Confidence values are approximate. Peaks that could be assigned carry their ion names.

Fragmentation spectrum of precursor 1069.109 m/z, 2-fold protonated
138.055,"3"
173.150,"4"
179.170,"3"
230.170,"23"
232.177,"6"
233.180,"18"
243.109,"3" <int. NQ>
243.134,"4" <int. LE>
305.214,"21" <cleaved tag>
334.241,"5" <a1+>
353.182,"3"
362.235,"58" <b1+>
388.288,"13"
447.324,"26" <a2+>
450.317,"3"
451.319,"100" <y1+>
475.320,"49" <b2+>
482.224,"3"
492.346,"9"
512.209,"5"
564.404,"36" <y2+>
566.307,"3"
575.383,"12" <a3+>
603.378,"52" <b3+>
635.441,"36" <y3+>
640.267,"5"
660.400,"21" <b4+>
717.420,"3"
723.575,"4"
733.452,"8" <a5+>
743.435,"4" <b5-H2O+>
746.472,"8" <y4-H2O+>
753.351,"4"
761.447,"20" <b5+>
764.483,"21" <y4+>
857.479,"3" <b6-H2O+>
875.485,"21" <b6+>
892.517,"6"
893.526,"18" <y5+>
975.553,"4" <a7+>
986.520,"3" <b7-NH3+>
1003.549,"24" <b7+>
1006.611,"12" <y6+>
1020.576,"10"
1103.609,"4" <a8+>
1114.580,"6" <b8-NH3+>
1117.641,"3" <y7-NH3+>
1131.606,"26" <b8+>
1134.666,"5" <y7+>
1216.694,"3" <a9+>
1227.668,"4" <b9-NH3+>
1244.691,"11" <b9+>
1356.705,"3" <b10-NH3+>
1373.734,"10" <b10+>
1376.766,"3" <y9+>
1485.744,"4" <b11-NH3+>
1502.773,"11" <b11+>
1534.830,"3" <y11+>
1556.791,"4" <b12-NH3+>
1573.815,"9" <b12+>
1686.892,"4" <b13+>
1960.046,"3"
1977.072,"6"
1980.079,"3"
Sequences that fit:
* [TMTpro]-GLQGTNQQLEEALK[TMTpro], probability 99%
Molecular formula: C80[13C]14H159N21[15N]4O30; Calculated mass: 2136.2036 Da; Intensity explained: 83%; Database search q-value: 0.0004; Order taken from the database: none

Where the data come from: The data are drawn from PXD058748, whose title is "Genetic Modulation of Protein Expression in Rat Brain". The sample was prepared from Rattus norvegicus. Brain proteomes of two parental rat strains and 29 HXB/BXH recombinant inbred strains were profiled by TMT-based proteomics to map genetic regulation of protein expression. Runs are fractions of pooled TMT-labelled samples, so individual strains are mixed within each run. Conditions of this sample: material: whole brain. The proteins underwent trypsin digestion. Mass spectrometer: Orbitrap Fusion. Fragmentation method: HCD.